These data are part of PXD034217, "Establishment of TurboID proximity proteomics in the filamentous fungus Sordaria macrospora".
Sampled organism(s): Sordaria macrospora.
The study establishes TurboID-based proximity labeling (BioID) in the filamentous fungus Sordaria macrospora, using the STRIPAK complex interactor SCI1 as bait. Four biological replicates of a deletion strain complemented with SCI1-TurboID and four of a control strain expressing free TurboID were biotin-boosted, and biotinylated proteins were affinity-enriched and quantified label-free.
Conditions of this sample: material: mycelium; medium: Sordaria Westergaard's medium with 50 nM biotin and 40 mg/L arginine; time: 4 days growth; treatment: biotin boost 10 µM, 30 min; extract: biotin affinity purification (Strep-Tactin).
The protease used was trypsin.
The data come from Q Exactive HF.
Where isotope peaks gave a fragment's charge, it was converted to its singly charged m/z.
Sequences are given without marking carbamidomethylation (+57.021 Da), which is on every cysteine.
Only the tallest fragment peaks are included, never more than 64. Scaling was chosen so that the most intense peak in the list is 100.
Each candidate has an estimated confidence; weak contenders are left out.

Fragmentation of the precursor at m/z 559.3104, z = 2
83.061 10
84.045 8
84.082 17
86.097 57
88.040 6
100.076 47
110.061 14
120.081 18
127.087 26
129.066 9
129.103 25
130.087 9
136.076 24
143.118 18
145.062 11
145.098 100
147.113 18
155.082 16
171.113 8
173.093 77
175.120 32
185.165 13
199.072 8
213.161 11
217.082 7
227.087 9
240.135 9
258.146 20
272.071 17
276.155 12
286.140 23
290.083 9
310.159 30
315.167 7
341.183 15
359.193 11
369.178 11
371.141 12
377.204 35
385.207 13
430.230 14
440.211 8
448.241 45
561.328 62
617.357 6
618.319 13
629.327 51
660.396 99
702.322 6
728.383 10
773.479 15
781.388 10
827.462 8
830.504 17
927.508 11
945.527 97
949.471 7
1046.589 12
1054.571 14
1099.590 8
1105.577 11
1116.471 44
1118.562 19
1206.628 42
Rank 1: ATN(+0.98)GIVLATEK, very high
Elemental formula: C48H84N12O18 | Precursor error: +3.2 ppm | Protein match: Proteasome subunit alpha type (SMACR_06755, A0A8S8ZT95) | Species: Sordaria macrospora | Order not fixed by the main ion series: A1-T2
What each peak is: 147.113 (y1), 276.155 (y2), 377.204 (y3), 448.241 (y4), 561.328 (y5), 660.396 (y6), 773.479 (y7), 830.504 (y8), 945.527 (y9), 173.093 (b2), 129.103 (y1-H2O), 130.087 (y1-NH3), 258.146 (y2-H2O), 359.193 (y3-H2O), 430.230 (y4-H2O), 927.508 (y9-H2O), 155.082 (b2-H2O), 440.211 (b5-H2O), 145.098 (a2), 143.118 (internal GI-CO), 171.113 (internal GI), 185.165 (internal IV-CO), 199.072 (internal TN(+0.98)-H2O), 213.161 (internal IV), 217.082 (internal TN(+0.98)), 286.140 (internal N(+0.98)GI), 385.207 (internal N(+0.98)GIV), 84.045 (imm(E-H2O)), 84.082 (imm(K-NH3)), 86.097 (imm(L/I))